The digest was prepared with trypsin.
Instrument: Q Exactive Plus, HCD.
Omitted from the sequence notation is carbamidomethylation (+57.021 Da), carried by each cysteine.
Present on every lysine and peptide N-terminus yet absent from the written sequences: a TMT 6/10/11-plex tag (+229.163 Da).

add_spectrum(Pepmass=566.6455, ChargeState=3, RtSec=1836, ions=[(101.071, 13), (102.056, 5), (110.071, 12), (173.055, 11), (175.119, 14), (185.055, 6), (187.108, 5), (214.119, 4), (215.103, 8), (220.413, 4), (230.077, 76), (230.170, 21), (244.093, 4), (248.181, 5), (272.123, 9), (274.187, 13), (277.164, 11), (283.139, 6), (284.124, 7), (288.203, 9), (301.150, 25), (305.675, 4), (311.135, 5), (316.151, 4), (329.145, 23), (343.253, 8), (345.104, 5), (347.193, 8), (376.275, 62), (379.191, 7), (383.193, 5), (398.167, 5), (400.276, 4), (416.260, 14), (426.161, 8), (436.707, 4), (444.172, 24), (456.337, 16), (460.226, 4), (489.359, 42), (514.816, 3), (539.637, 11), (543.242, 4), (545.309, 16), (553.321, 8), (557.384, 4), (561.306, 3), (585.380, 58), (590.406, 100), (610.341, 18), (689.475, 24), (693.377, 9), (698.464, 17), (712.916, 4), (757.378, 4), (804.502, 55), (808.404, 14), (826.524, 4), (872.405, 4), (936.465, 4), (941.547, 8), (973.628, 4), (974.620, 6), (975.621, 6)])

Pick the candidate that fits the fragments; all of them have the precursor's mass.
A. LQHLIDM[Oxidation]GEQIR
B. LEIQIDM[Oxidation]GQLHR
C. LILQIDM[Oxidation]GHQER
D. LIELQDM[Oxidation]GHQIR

Answer: D
Matched b and y fragment ions: 5 for A, 13 for B, 3 for C and 17 for D.

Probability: 99%
Marked peaks: 175.119 y1 | 288.203 y2 | 416.260 y3 | 553.321 y4 | 277.164 y4^2+ | 610.341 y5 | 305.675 y5^2+ | 757.378 y6 | 379.191 y6^2+ | 872.405 y7 | 436.707 y7^2+ | 343.253 b1 | 456.337 b2 | 585.380 b3 | 698.464 b4 | 826.524 b5 | 941.547 b6 | 693.377 y6-CH4SO | 347.193 y6-CH4SO^2+ | 808.404 y7-CH4SO | 936.465 y8-CH4SO | 557.384 a3 | 545.309 parent-CH4SO^3+ | 101.071 imm. Q | 102.056 imm. E | 110.071 imm. H | 230.170 tag ion